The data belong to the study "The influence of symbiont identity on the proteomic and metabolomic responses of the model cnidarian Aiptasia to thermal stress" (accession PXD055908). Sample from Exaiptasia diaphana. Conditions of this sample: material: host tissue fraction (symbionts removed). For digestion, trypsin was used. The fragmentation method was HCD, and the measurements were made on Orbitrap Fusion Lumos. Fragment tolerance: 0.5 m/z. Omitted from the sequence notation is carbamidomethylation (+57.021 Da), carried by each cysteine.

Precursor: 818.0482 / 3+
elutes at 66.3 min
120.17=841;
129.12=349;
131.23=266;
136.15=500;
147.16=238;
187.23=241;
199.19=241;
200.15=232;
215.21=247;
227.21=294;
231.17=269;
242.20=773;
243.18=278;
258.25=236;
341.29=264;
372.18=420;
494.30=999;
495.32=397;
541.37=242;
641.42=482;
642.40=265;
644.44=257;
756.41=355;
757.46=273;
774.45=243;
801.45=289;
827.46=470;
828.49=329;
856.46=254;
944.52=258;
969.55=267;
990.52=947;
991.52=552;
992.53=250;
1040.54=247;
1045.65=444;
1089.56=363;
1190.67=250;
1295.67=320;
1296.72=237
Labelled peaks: 147.16 = y1, 199.19 = y3++, 494.30 = y4, 641.42 = y5, 756.41 = y6, 827.46 = y7, 990.52 = y8, 1089.56 = y9, 1190.67 = y10, 129.12 = y1-H2O, 372.18 = b3-H2O, 969.55 = b9-H2O, 215.21 = a2, 120.17 = F immonium, 136.15 = Y immonium, 495.32 = y4 isotope, 642.40 = y5 isotope, 991.52 = y8 isotope
Sequences that fit:
- EIM[Oxidation]TNGPVEGAFTVYADFPSYK - probable, 90%
Elemental formula: C112H162N24O36S; Backbone bonds with an ion: 9 of 21; Residues whose order the peaks leave open: E1-F12, S20-Y21